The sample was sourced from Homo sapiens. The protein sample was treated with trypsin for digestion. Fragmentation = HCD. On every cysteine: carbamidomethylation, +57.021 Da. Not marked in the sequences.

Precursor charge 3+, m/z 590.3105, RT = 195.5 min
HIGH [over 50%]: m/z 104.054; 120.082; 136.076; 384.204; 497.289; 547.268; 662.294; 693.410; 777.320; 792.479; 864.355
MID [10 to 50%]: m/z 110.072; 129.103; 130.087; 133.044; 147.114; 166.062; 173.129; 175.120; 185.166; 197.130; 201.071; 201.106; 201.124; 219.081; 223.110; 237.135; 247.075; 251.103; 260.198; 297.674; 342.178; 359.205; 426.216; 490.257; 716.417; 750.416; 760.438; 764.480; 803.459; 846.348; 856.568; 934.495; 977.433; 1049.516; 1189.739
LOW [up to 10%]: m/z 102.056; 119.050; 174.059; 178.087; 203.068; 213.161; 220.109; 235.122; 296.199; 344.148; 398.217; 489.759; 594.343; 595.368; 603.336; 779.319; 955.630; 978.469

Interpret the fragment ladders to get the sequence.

Given a precursor m/z of 590.3105 and a charge of 3+, the neutral mass equals 1767.910 Da.

Take water plus a proton (19.018) as the start and read the y series from the C-terminus:
y1 175.120: +156.102 = R
y3 359.205: +184.085 = tentatively P + S, order unknown
y5 547.268: +188.063 = tentatively G + M, or S + T, order unknown
y6 662.294: +115.026 = possibly D
y7 777.320: +115.026 = D
y8 864.355: +87.035 = S
y9 977.433: +113.078 = L/I
Whole peptide (MH+) minus the last y ion: 791.48 = a gap, not read here

b ions: N-terminus first, starting mass one proton (1.007):
b2 237.135: +236.128 = tentatively H + V, order unknown
b3 384.204: +147.069 = F
b4 497.289: +113.085 = L/I
b5 594.343: +97.054 = P
b6 693.410: +99.067 = V
b7 792.479: +99.069 = V

Combined: <gap 236.128>FLPVVLSD<gap 115.026><gap 188.063><gap 184.085>R. These steps give only the mass of each gap. Mass does not tell L from I, so L stands for either.

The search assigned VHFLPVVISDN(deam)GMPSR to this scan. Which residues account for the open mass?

VH accounts for the 236.128 gap (calc. 236.127).
N(deam) accounts for the 115.026 gap (calc. 115.027).
GM accounts for the 188.063 gap (calc. 188.062).
PS accounts for the 184.085 gap (calc. 184.085).
Its calculated mass is 1767.898 Da, and the precursor gives 1767.910.

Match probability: 0.99
Fragment ions: {"y1": 175.120, "y3": 359.205, "y5": 547.268, "y6": 662.294, "y7": 777.320, "y8": 864.355, "y9": 977.433, "b2": 237.135, "b3": 384.204, "b4": 497.289, "b5": 594.343, "b5++": 297.674, "b6": 693.410, "b7": 792.479, "y3-NH3": 342.178, "y8-H2O": 846.348, "a7": 764.480, "IS-CO internal": 173.129, "VI-CO internal": 185.166, "PV internal": 197.130, "IS internal": 201.124, "SD internal": 203.068, "VI internal": 213.161, "PVV internal": 296.199, "HFL internal": 398.217, "immonium M": 104.054, "immonium H": 110.072, "immonium F": 120.082}